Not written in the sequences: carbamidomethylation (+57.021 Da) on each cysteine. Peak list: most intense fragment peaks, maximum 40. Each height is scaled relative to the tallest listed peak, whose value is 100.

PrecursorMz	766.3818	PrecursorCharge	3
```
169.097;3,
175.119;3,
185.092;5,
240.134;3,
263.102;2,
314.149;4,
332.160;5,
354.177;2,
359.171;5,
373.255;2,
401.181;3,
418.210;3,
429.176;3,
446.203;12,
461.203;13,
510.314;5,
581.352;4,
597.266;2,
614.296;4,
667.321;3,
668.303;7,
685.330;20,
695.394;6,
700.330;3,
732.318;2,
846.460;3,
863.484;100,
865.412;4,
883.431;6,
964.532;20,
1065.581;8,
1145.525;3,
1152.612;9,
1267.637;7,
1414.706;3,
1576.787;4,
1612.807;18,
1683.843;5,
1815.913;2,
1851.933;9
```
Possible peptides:
#1 SPFNPAAPTFDSTTPANAHVVR (98%)
Theoretical neutral mass: 2296.1236 Da
Bond coverage: 16 of 21
Species: Nitrososphaera viennensis
Termini: one end was not made by the enzyme
Marked peaks: {"169.097": "int PA", "175.119": "y1", "185.092": "b2", "240.134": "int PAA", "263.102": "int FD", "314.149": "b3-H2O", "332.160": "b3", "354.177": "int NPAA", "359.171": "int PFN", "373.255": "y3", "418.210": "a4", "429.176": "b4-NH3", "446.203": "b4", "461.203": "int PTFD", "510.314": "y4", "581.352": "y5", "597.266": "b6-NH3", "614.296": "b6", "667.321": "b7-H2O", "668.303": "b7-NH3", "685.330": "b7", "695.394": "y6", "846.460": "y8-NH3", "863.484": "y8", "865.412": "b9-H2O", "883.431": "b9", "964.532": "y9", "1065.581": "y10", "1145.525": "b11", "1152.612": "y11", "1267.637": "y12", "1414.706": "y13", "1612.807": "y15", "1683.843": "y16", "1851.933": "y18"}

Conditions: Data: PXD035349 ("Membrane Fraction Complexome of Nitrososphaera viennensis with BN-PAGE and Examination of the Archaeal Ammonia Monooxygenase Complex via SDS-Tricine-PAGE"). Sampled organism(s): Nitrososphaera viennensis EN76. Recorded for this sample: strain: EN76; material: membrane fraction; medium: freshwater medium with ammonium chloride and pyruvate; setting: continuous bioreactor culture; extract: n-dodecyl-beta-D-maltoside solubilised membrane proteins, gel bands. Proteolysis: trypsin. Acquired on Q Exactive HF. Fragment peaks have been charge-reduced to 1+ wherever their charge could be determined.